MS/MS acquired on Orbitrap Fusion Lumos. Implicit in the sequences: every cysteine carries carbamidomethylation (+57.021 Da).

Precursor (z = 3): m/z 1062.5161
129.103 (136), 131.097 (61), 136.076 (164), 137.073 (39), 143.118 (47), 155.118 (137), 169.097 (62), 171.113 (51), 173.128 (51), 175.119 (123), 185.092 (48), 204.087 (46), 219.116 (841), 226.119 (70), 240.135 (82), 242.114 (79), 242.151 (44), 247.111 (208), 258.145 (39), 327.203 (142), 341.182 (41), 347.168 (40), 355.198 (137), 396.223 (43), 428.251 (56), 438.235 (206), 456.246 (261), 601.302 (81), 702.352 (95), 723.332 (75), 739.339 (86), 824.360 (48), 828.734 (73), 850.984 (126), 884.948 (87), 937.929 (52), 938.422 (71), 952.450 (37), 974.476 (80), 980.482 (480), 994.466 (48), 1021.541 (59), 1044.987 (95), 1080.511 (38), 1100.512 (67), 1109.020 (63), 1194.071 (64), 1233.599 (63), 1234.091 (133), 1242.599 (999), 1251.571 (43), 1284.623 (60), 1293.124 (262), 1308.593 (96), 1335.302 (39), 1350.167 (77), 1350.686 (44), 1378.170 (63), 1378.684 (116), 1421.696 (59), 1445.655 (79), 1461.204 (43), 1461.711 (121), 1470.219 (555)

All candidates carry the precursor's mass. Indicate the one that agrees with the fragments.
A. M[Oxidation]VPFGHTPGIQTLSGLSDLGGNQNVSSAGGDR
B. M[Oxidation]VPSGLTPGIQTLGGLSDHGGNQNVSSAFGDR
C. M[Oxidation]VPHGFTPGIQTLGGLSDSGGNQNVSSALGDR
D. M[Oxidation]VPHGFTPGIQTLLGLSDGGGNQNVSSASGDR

Answer: B

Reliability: 99%
Interpreted peaks: 143.118 (int GL-CO), 171.113 (int GL), 175.119 (y1), 185.092 (int PS), 219.116 (a2), 240.135 (int SGL-H2O), 242.114 (int PSG), 242.151 (int IQ), 247.111 (b2), 258.145 (int SGL), 341.182 (int VPSG), 347.168 (y3), 355.198 (int PSGL), 396.223 (int PGIQ), 456.246 (int PSGLT), 601.302 (b6), 702.352 (b7), 723.332 (y14^2+), 739.339 (y7), 824.360 (y16^2+), 937.929 (y19^2+), 938.422 (y19^2+ M+1), 952.450 (y9), 980.482 (y30^3+), 994.466 (y20^2+), 1044.987 (y21^2+), 1080.511 (y10), 1100.512 (y22-NH3^2+), 1109.020 (y22^2+), 1194.071 (y24^2+), 1234.091 (y25-NH3^2+), 1242.599 (y25^2+), 1251.571 (y12), 1293.124 (y26^2+), 1308.593 (y13), 1378.170 (y28^2+), 1378.684 (y28^2+ M+1), 1421.696 (y29^2+), 1445.655 (y14), 1461.204 (y30-H2O^2+), 1461.711 (y30-NH3^2+), 1470.219 (y30^2+)